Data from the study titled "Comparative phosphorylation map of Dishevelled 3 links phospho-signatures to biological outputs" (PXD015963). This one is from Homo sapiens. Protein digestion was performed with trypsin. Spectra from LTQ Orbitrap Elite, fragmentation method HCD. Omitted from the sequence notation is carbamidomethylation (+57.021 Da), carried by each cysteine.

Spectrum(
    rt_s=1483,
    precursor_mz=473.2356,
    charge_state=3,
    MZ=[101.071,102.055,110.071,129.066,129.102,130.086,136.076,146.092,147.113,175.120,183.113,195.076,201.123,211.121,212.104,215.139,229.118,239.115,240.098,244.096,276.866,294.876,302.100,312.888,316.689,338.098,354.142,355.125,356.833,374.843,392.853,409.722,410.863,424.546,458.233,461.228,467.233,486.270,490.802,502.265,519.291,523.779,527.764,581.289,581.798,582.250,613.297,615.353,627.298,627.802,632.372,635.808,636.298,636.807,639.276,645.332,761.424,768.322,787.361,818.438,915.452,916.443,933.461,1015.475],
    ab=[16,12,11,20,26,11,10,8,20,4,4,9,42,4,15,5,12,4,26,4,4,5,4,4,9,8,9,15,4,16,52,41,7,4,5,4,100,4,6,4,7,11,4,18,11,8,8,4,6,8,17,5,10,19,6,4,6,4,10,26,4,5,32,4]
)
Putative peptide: QQDLDGELRSEK (99%)
Formula: C57H96N18O24
Monoisotopic mass: 1416.6845 Da
Bonds covered: 9 of 11
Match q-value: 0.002
From protein: Cell division cycle 5-like protein (CDC5L, Q99459)
Position in protein: 244-255
Measured neutral mass: 1416.685 Da
Peak annotations:
147.113: y(1)
519.291: y(4)
632.372: y(5)
316.689: y(5) 2+
761.424: y(6)
818.438: y(7)
409.722: y(7) 2+
933.461: y(8)
467.233: y(8) 2+
523.779: y(9) 2+
581.289: y(10) 2+
645.332: y(11) 2+
636.298: b(11) 2+
129.102: y(1)-H2O
130.086: y(1)-NH3
502.265: y(4)-NH3
615.353: y(5)-NH3
915.452: y(8)-H2O
916.443: y(8)-NH3
458.233: y(8)-H2O 2+
636.807: y(11)-NH3 2+
239.115: b(2)-H2O
240.098: b(2)-NH3
354.142: b(3)-H2O
355.125: b(3)-NH3
582.250: b(5)-H2O
639.276: b(6)-H2O
768.322: b(7)-H2O
627.298: b(11)-H2O 2+
101.071: a(1)
201.123: DL-CO internal
229.118: DL internal
302.100: DGE internal
486.270: ELRS internal
102.055: imm. E
627.802: b(11)-H2O 2+ M+1